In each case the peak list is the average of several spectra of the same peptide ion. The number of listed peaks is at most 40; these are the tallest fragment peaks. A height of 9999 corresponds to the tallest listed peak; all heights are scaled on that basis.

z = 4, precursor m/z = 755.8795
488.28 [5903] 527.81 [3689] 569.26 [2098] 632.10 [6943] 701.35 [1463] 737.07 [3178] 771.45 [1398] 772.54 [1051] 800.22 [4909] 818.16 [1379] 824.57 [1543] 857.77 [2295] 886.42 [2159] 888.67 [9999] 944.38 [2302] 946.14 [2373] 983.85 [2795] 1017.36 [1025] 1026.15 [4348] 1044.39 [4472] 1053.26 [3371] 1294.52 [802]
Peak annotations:
| m/z | ion |
|---|---|
| 527.81 | y6 2+ |
| 944.38 | y13 2+ |
| 1026.15 | y14 2+ +Y |
| 818.16 | y17 3+ +C[Carbamidomethyl]LQ |
| 569.26 | b2 +[iTRAQ8plex]-TY |
| 983.85 | b13 2+ |
| 824.57 | b4-H2O |
| 737.07 | b9-H2O 2+ |
| 701.35 | a3 |
| 1017.36 | y14-H2O 2+ or y14-NH3 2+ |
Leading candidate: [iTRAQ8plex]-TYC[Carbamidomethyl]LQYLEDFSEIHFFGDK[iTRAQ8plex], 60%

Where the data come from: Source organism: Arabidopsis thaliana. Frag. method: CID. Expect fragment mass errors of up to 0.5 m/z.